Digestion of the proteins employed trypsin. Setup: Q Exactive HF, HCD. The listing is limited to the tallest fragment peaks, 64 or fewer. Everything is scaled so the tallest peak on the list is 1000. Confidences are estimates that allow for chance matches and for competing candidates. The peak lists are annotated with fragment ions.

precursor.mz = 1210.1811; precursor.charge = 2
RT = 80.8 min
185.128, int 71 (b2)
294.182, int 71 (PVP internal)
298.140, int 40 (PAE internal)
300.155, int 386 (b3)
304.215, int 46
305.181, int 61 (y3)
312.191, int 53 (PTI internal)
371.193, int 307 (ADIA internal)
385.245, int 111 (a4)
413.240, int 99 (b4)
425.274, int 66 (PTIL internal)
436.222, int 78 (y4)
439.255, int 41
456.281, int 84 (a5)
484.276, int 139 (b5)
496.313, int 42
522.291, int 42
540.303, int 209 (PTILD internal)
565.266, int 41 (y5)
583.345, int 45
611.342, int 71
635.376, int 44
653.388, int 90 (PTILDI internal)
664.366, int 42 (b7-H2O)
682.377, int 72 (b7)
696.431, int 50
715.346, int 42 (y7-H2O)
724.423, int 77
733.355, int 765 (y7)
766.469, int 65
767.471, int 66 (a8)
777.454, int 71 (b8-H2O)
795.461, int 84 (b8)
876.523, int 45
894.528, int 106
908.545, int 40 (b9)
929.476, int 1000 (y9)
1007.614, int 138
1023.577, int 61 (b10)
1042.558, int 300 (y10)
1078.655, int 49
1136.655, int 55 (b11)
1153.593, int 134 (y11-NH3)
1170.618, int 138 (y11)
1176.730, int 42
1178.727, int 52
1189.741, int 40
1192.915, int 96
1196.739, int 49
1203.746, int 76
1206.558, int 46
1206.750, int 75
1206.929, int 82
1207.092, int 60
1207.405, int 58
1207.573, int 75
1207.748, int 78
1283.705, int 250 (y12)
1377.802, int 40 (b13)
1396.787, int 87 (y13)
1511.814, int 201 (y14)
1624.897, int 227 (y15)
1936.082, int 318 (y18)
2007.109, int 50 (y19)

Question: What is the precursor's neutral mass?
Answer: The neutral mass is 2418.348 Da, from (m/z − 1.00728) × 2.

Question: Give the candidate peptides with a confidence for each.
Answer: LADIAPTILDILQLPVPAEMTGK
Reliability: almost certain